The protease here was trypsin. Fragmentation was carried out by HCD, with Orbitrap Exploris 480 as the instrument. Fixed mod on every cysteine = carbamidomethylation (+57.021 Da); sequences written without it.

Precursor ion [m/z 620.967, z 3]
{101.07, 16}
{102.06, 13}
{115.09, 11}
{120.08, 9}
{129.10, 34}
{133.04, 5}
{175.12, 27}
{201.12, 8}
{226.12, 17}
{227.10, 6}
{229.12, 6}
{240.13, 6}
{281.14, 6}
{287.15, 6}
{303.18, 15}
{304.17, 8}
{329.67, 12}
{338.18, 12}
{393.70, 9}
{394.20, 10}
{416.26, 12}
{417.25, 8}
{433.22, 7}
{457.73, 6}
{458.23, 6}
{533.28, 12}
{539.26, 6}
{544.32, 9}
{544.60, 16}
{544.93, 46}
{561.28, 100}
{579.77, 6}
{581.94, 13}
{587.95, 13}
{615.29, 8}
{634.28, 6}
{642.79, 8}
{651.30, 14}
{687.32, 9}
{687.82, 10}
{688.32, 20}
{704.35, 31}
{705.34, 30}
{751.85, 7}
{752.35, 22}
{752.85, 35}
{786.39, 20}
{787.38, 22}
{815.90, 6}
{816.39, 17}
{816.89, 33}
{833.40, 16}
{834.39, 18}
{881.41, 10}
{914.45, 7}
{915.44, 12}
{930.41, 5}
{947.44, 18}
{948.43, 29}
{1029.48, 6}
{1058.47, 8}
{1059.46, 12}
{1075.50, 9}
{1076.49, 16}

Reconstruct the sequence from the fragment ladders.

The uncharged mass of the precursor at m/z 620.967 (3+) is 1859.879 Da.

We read the y series from the C-terminus, starting from water plus a proton (19.018):
y1 175.12: +156.10 = R
y2 303.18: +128.06 = Q
y3 416.26: +113.08 = L/I
y4 544.32: +128.06 = Q
y5 704.35: +160.03 = C(+57.02)
y6 833.40: +129.05 = E
y7 947.44: +114.04 = N
y8 1075.50: +128.06 = Q
The whole peptide (MH+) lies 785.39 above the last y ion, matching a gap, not read here

b-ion ladder, read starting at the N-terminus, from a single proton (1.007):
b? 433.22: +432.21 = a gap, not read here
b? 561.28: +128.06 = Q
b? 786.39: +225.11 = a gap that could be P + Q
b? 914.45: +128.06 = Q

These singly charged ions give only part of the sequence: {432.21}Q{225.11}QNECQLQR. Leu and Ile weigh the same, so both are written L.

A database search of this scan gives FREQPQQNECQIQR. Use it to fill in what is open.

432.21 = FRE (calculated 432.212)
225.11 = PQ (calculated 225.111)
Whole peptide: calculated 1859.870 Da, measured 1859.879.

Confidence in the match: near certain, 99%
Fragment annotation: 175.12: y1, 303.18: y2, 416.26: y3, 544.32: y4, 704.35: y5, 833.40: y6, 947.44: y7, 1075.50: y8, 433.22: b3, 561.28: b4, 281.14: b4++, 329.67: b5++, 786.39: b6, 393.70: b6++, 914.45: b7, 457.73: b7++, 687.32: y5-NH3, 930.41: y7-NH3, 1058.47: y8-NH3, 287.15: b2-NH3, 533.28: a4, 615.29: precursor-NH3+++, 101.07: imm. Q, 102.06: imm. E, 120.08: imm. F, 133.04: imm. C(cam)